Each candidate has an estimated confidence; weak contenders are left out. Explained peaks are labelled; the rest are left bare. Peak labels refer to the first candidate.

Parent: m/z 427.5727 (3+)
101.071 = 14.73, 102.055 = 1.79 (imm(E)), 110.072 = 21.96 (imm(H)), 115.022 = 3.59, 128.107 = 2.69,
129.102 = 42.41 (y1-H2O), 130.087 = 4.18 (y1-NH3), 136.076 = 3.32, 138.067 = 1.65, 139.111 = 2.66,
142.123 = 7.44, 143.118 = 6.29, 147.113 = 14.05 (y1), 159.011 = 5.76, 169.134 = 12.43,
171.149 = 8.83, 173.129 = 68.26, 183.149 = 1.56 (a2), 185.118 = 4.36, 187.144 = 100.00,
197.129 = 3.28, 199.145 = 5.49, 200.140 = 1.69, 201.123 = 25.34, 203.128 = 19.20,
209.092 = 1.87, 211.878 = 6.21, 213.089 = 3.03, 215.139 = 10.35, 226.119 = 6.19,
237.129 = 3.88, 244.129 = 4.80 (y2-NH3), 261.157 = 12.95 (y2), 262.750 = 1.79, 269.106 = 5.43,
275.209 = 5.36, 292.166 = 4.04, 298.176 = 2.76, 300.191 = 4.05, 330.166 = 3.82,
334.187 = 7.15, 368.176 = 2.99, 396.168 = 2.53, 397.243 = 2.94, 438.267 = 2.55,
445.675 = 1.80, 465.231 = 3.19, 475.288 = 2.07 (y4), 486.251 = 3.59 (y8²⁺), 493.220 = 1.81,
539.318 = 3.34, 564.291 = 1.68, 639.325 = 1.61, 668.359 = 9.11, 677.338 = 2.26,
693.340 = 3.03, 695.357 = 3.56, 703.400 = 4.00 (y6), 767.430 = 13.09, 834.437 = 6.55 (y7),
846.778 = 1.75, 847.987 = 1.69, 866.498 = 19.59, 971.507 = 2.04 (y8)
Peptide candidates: {"IPVHMVETINK": "high"}
PTMs: none; Monoisotopic mass: 1279.6958 Da; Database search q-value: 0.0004; Protein match: RNA polymerase sigma factor SigA (sigA, P06224); Protein's organism: Bacillus subtilis; Order taken from the database: I1-V3, V6-E7, T8-I9

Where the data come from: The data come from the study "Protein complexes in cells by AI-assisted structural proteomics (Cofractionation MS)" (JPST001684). Sample: Bacillus subtilis subsp. subtilis str. 168. The sample: strain: 168. Peptides were generated by digestion with trypsin. Spectrometer: Q Exactive.